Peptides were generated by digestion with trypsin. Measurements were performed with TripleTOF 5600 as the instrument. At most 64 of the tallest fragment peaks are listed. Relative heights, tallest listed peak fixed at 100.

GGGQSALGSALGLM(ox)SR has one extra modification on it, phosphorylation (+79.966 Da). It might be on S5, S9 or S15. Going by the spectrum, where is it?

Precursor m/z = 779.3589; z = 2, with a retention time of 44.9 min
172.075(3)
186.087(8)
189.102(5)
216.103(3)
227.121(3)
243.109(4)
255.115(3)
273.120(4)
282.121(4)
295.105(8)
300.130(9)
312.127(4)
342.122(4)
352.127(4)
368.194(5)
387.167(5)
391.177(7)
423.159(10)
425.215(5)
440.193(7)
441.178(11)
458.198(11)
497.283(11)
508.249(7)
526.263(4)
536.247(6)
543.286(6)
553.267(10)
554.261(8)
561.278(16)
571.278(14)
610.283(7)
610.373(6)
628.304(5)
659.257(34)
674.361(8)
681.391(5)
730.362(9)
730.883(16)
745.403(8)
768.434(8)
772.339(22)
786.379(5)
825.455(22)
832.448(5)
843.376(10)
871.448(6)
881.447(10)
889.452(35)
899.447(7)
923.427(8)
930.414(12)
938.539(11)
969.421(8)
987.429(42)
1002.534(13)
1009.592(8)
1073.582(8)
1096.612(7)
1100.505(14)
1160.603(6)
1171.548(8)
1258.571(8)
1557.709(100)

The modified residue is S15: GGGQSALGSALGLM(ox)S(ph)R. The site that agrees with y5 at 659.257, y6 at 772.339 and y7 at 843.376 is S15 and not S9. The modification must be on S15, not on S5, to fit y5 at 659.257, y6 at 772.339 and y9 at 987.429.

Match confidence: 0.99
Assignments:
- b3, 172.075
- int GQ, 186.087
- int GGQ, 243.109
- int GQS, 273.120
- b4-H2O, 282.121
- b4, 300.130
- y2, 342.122
- b5, 387.167
- y3-H3PO4, 391.177
- b6-H2O, 440.193
- b6-NH3, 441.178
- b6, 458.198
- a7, 543.286
- b7-H2O, 553.267
- b7-NH3, 554.261
- y5-H3PO4, 561.278
- b7, 571.278
- b8-H2O, 610.283
- b8, 628.304
- y5, 659.257
- y6-H3PO4, 674.361
- prec-H3PO4++, 730.362
- y7-H3PO4, 745.403
- y6, 772.339
- b10, 786.379
- y8-H3PO4, 832.448
- y7, 843.376
- b11-H2O, 881.447
- y9-H3PO4, 889.452
- b11, 899.447
- y9-CH4SO, 923.427
- y8, 930.414
- y9-H2O, 969.421
- y9, 987.429
- y10-H3PO4, 1002.534
- y11-H3PO4, 1073.582
- y10, 1100.505
- y12-H3PO4, 1160.603
- y11, 1171.548
- y12, 1258.571
- prec, 1557.709